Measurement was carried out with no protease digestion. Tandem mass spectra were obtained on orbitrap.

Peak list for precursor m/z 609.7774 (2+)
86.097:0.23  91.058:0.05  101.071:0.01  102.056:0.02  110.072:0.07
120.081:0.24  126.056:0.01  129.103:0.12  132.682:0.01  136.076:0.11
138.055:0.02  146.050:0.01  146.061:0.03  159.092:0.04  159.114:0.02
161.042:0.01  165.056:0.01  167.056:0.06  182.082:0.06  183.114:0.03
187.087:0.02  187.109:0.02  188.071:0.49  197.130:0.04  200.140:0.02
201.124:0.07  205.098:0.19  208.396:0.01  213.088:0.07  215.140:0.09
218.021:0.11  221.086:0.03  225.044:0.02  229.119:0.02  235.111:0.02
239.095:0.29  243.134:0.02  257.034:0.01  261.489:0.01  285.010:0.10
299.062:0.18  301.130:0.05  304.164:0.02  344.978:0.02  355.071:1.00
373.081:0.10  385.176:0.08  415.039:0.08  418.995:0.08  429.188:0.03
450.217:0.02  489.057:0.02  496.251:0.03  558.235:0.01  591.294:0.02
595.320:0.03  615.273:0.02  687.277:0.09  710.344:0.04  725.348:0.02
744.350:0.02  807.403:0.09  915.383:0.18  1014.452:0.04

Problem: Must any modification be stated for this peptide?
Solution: No modification to report.

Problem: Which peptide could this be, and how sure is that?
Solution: YHQEEIDVW
Confidence: confident

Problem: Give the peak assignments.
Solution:
205.10	y1
304.16	y2
301.13	b2
429.19	b3
558.24	b4
687.28	b5
915.38	b7
1014.45	b8
187.09	y1-H2O
86.10	immonium L/I
101.07	immonium Q
102.06	immonium E
110.07	immonium H
136.08	immonium Y
159.09	immonium W

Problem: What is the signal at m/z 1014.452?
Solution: The ion b8 gives the peak at m/z 1014.452; it corresponds to the first 8 residues (YHQEEIDV), charge 1+.

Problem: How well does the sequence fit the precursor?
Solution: Calculated m/z: 609.7749; error: +4.1 ppm.